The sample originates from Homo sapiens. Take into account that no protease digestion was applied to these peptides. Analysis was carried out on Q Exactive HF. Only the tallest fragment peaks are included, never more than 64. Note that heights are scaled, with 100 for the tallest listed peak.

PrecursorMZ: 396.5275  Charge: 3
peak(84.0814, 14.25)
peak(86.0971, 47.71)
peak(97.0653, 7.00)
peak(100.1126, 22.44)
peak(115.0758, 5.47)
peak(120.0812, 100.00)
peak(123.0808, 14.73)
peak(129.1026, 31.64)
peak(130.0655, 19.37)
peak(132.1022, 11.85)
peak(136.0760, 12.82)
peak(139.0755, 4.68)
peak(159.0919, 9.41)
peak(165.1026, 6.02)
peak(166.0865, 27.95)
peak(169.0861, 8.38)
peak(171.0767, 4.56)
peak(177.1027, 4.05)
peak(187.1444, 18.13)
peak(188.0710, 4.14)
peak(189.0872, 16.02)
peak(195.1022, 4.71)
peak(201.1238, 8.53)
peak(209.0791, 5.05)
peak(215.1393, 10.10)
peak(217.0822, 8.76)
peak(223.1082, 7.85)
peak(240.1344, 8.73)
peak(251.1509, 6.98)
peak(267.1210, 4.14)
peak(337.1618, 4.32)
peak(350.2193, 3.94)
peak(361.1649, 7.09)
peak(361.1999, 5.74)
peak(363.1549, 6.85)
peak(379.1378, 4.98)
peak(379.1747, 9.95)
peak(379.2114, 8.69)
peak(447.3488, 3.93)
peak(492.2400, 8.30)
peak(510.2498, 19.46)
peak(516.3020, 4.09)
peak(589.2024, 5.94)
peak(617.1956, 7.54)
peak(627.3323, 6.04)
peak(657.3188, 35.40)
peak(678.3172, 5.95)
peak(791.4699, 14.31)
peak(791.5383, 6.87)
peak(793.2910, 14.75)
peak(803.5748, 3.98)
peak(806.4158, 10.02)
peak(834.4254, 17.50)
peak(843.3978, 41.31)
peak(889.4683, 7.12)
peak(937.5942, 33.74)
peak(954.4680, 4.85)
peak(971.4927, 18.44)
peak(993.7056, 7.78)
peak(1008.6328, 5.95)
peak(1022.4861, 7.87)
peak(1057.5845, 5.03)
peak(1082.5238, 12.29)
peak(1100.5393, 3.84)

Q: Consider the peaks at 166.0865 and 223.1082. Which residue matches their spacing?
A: The gap comes to 57.0217. The residue that fits is glycine (G), residue mass 57.0215.

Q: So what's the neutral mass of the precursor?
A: It comes to 1186.561 Da, via (m/z − 1.00728) × 3.

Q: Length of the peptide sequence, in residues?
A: Length: 9 residues.

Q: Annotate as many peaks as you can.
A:
y1: 166.0865
y2: 223.1082
y4: 510.2498
y5: 657.3188
y6: 843.3978
y7: 971.4927
y8: 1100.5393
b2: 217.0822
b6: 834.4254
b8: 1022.4861
y4-H2O: 492.2400
y7-NH3: 954.4680
y8-H2O: 1082.5238
a2: 189.0872
Imm-K-NH3: 84.0814
Imm-F: 120.0812
Imm-W: 159.0919

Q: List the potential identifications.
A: SEKWFRMGF
Probability: 0.99
Close rivals: none found